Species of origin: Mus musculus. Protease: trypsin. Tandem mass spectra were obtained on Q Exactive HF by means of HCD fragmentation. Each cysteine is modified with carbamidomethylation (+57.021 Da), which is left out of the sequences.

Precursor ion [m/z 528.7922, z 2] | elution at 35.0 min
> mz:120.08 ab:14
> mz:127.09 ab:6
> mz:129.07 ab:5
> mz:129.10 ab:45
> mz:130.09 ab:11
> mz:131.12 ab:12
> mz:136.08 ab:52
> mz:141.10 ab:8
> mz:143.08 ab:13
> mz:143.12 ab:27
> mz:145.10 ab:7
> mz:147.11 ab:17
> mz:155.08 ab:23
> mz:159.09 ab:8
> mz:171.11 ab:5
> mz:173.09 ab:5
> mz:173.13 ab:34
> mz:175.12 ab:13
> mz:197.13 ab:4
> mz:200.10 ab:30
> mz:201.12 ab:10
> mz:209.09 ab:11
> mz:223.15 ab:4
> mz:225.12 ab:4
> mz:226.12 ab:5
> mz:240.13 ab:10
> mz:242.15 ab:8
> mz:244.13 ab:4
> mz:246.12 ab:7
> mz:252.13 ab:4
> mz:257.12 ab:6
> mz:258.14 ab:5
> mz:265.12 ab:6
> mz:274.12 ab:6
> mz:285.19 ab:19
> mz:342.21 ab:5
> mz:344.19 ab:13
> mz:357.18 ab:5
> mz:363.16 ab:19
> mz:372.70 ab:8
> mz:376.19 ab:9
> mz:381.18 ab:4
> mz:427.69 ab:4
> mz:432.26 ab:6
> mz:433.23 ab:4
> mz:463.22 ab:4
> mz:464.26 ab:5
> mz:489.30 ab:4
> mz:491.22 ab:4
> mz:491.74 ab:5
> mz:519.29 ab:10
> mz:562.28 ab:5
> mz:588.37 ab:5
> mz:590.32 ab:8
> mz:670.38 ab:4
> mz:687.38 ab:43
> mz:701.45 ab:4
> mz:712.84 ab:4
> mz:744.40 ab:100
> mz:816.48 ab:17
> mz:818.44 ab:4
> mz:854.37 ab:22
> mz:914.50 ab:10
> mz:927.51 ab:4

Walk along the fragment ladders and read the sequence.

Precursor m/z = 528.7922, charge = 2+, neutral mass = 1055.570 Da.

From a start of water plus a proton (19.018), the y ions read from the C-terminal end:
y1 175.12: +156.10 = R
y ion 432.26: +257.14 = a gap (could be E + K, or R + T, in either order)
y ion 519.29: +87.03 = S
y ion 590.32: +71.03 = A
y ion 687.38: +97.06 = P
y ion 744.40: +57.02 = G
y ion 914.50: +170.10 = a gap (could be A + V, or G + L/I, in either order)
How far from the last y ion to MH+? 142.08 = a gap consistent with A + A

b ladder, read from the N-terminal end, beginning with a proton (1.007):
b2 143.08: +142.07 = a gap consistent with A + A
b3 200.10: +57.02 = G

b 200.10 plus y 744.40 differs from the neutral mass plus two protons by 113.08 = L/I

Combined: [142.07]GLGPAS[257.14]R. These steps give only the mass of each gap. L stands for leucine or isoleucine, which have the same mass.

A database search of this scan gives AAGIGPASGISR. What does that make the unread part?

The gap of 142.07 is AA, calculated 142.074.
The gap of 257.14 is GIS, calculated 257.138.
Its calculated mass is 1055.572 Da, and the precursor gives 1055.570.

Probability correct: 99%
Peak labels:
143.08,b2
175.12,y1
200.10,b3
226.12,GPA internal
240.13,SGI-H2O internal
242.15,AGI internal
258.14,SGI internal
344.19,y7²⁺
372.70,y8²⁺
432.26,y4
519.29,y5
590.32,y6
687.38,y7
744.40,y8
914.50,y10